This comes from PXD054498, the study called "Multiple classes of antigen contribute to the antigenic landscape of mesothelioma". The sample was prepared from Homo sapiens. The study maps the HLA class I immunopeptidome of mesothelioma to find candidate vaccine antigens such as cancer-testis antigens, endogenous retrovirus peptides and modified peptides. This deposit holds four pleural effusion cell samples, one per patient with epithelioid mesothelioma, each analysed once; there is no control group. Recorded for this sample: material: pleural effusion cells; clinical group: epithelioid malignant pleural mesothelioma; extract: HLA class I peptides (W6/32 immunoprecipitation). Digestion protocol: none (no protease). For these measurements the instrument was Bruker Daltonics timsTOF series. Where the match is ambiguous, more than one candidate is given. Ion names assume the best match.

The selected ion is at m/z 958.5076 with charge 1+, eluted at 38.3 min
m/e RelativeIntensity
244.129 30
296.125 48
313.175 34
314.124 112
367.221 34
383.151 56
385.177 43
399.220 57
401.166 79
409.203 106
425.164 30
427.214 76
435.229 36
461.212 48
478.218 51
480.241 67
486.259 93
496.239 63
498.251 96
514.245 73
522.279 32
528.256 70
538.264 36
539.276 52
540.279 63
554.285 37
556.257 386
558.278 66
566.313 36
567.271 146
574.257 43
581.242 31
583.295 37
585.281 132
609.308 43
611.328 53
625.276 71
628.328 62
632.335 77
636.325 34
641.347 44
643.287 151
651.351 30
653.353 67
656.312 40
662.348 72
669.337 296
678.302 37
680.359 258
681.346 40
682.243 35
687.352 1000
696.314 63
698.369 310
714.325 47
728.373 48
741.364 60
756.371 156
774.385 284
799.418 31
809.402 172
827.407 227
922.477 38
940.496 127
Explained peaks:
| m/z | ion |
|---|---|
| 687.352 | y6 |
| 774.385 | y7 |
| 498.251 | b5 |
| 585.281 | b6 |
| 698.369 | b7 |
| 827.407 | b8 |
| 669.337 | y6-H2O |
| 756.371 | y7-H2O |
| 480.241 | b5-H2O |
| 567.271 | b6-H2O |
| 680.359 | b7-H2O |
| 809.402 | b8-H2O |
| 799.418 | a8 |
| 940.496 | p-H2O |
| 401.166 | SPES internal |
| 427.214 | PESL internal |
| 556.257 | PESLE internal |
Interpretation: LASPESLEL
Match probability: 99%
Modifications: none; Molecular formula: C42H71N9O16; Mass error: -1.6 ppm; Share of listed intensity explained: 60%; Protein: Helicase SRCAP (SRCAP, Q6ZRS2); Location: 2558-2566; Precursor neutral mass: 957.500 Da; Residues the ladder does not order: L1-A2, P4-E5